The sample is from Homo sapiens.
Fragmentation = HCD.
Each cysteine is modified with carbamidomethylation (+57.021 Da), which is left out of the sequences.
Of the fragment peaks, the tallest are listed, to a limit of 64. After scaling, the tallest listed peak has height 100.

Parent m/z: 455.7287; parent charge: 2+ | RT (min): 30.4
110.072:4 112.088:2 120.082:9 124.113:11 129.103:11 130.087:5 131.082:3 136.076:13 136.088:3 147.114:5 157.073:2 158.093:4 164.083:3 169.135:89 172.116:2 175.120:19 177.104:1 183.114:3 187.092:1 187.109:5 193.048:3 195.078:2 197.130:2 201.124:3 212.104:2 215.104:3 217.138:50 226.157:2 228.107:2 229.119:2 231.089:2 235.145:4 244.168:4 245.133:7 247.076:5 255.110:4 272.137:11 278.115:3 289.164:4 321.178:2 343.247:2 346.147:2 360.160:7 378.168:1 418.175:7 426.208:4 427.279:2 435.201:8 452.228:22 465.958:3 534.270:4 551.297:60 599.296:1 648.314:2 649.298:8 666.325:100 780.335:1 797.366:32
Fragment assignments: 666.325 is y5, 551.297 is y4, 217.138 is a2, 797.366 is y6, 452.228 is y3, 175.120 is y1, 136.076 is imm Y, 272.137 is y2-NH3, 435.201 is y3-NH3, 649.298 is y5-NH3, 360.160 is b3, 245.133 is b2, 247.076 is internal MD, 187.109 is internal DV-CO, 158.093 is y1-NH3, 534.270 is y4-NH3, 289.164 is y2, 215.104 is internal DV, 278.115 is internal YN, 648.314 is y5-H2O, 112.088 is imm R-NH3, 346.147 is internal MDV, 780.335 is y6-NH3, 378.168 is internal DVY
Call: IMDVYNR
Match probability: 99%
Modified residues: none
Calculated mass: 909.4378 Da
Precursor error: +5.5 ppm
Share of listed intensity explained: 65%
Cleavages seen: 6 of 6
Species: Homo sapiens
Neutral mass: 909.443 Da